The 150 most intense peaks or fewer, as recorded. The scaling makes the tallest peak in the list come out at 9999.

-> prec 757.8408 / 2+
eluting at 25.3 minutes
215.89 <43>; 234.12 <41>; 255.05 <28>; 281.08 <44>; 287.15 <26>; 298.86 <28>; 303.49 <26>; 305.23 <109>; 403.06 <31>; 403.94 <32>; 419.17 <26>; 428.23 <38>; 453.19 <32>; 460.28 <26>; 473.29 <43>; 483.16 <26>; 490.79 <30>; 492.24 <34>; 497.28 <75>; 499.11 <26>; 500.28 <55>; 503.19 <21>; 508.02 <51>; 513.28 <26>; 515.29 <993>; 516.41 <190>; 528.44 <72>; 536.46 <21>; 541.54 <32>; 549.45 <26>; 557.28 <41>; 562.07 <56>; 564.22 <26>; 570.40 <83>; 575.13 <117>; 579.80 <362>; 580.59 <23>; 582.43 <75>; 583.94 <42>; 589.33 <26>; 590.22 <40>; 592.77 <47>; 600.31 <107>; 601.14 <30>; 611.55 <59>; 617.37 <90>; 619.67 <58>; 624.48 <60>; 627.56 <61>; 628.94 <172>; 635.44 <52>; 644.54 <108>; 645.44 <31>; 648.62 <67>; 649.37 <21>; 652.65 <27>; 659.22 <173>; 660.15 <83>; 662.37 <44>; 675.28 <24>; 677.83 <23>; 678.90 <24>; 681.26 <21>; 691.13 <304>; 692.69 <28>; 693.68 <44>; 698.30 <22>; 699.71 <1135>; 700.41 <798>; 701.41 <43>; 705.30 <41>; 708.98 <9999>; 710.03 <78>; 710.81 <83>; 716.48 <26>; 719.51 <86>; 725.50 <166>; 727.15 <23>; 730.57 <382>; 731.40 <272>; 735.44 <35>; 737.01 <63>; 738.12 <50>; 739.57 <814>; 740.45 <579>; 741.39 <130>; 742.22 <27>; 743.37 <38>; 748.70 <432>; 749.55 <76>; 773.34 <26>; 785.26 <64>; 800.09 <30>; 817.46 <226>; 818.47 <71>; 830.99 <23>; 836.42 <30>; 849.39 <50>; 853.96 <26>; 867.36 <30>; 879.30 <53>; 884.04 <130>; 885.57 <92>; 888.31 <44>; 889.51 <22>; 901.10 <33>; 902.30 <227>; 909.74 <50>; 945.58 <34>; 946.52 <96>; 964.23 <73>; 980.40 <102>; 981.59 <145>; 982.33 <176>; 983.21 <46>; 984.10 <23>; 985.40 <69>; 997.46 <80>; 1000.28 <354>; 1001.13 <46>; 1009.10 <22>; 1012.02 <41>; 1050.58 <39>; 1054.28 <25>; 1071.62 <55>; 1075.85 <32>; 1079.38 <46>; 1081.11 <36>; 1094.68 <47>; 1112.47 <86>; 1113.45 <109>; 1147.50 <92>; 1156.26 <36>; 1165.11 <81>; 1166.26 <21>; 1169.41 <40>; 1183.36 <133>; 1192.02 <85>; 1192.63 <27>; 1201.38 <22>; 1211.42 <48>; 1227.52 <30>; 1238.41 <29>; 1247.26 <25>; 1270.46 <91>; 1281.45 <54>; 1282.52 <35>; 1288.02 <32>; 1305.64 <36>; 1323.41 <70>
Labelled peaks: 708.98 is precursor-H3PO4++ | 515.29 is y5 | 748.70 is precursor-H2O++ | 730.57 is y7 | 579.80 is y12-H3PO4++ | 1000.28 is b9 | 902.30 is b9-H3PO4 | 817.46 is y8 | 516.41 is y5 13C | 818.47 is y8 13C | 1001.13 is b9 13C
First choice: [+42.0106]-SES[+79.9663]GSKSSQPLASK [50%]; [+42.0106]-SESGS[+79.9663]KSSQPLASK [40%]
The site of the modification is ambiguous.
Observed mass: 1513.667 Da

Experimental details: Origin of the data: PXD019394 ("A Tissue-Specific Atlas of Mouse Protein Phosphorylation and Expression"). The sample under study is from Mus musculus. Sample conditions: run type: fraction series; material: testis; extract: phosphopeptides, SCX-IMAC enrichment; fraction: 4. Digest: trypsin. Instrument: LTQ Orbitrap, CID. Expect fragment mass errors of up to 0.5 m/z.